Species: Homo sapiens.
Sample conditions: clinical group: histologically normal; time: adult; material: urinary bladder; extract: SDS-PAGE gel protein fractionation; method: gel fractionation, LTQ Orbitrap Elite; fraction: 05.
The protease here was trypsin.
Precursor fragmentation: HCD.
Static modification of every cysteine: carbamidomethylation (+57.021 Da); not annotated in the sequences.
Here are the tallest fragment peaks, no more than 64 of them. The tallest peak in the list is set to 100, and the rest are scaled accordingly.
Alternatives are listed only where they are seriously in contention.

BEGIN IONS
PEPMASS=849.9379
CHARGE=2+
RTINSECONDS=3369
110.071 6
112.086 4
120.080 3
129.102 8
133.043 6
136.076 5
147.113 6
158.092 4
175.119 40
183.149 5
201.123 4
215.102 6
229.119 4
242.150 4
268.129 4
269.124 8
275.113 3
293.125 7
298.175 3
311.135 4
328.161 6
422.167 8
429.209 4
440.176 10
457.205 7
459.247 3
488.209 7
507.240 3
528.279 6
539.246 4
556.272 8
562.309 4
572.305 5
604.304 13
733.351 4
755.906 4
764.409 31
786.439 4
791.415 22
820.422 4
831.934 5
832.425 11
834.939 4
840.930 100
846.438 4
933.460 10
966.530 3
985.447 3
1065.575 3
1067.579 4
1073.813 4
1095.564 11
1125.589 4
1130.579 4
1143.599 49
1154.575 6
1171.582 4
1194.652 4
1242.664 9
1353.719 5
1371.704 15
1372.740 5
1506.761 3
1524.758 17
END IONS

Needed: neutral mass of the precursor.
Result 1697.861 Da; calc: (m/z − 1.00728) × 2.

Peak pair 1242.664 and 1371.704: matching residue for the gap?
That is a gap of 129.040, so it matches glutamate (E) (residue mass 129.043).

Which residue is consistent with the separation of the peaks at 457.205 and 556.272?
It works out to 99.067, which fits valine (V) (residue mass 99.068).

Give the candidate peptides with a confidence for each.
[Acetyl]-EREVPISLEVSQDR
How sure: 0.99
Other possibilities: nothing close

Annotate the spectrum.
p-H2O²⁺ at 840.930; y10 at 1143.599; y1 at 175.119; y13²⁺ at 764.409; b13 at 1524.758; y12 at 1371.704; y5 at 604.304; b9 at 1095.564; b3-NH3 at 440.176; y8 at 933.460; y11 at 1242.664; b4 at 556.272; b3 at 457.205; y4-NH3 at 488.209; b2 at 328.161; a4 at 528.279; y10²⁺ at 572.305; y12-H2O at 1353.719; a3 at 429.209; y1-NH3 at 158.092; b2-NH3 at 311.135; y13-NH3²⁺ at 755.906; b4-NH3 at 539.246; y6 at 733.351; b10 at 1194.652; y10-H2O at 1125.589; internal IS at 201.123; Imm-R-NH3 at 112.086; internal EV at 229.119; y7 at 846.438; internal PIS at 298.175; b13-H2O at 1506.761; b8 at 966.530

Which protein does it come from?
Synemin (SYNM, O15061), residues 574 to 587.

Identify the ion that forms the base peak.
The ion p-H2O²⁺ accounts for m/z 840.930: the whole peptide after loss of water.

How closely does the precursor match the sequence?
Calculated m/z: 849.9365; error: +1.7 ppm.

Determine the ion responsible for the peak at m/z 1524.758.
m/z 1524.758: b13, the first 13 residues (EREVPISLEVSQD), charge 1+.